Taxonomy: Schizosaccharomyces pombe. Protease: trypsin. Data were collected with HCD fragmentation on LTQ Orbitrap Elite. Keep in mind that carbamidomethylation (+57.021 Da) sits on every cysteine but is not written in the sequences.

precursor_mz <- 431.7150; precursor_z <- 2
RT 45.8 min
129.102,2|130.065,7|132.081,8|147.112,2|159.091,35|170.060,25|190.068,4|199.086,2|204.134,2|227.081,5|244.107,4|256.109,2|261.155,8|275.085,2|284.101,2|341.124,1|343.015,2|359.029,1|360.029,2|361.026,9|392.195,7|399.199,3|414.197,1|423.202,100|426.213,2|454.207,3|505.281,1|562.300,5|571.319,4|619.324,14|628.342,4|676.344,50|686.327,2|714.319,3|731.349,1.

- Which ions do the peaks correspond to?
    147.112 y1 +K
  204.134 y2 +G
  261.155 y3 +G
  392.195 y4 +M
  505.281 y5 +I
  562.300 y6 +G
  619.324 y7 +G
  676.344 y8 +G
  244.107 b2 +WG
  129.102 y1-H2O
  423.202 prec-NH3(2+)
  159.091 W immonium

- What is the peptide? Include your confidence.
  1) WGGGIMGGK (0.99)

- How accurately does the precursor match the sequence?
  The error is -1.5 ppm, given a calculated m/z of 431.7156.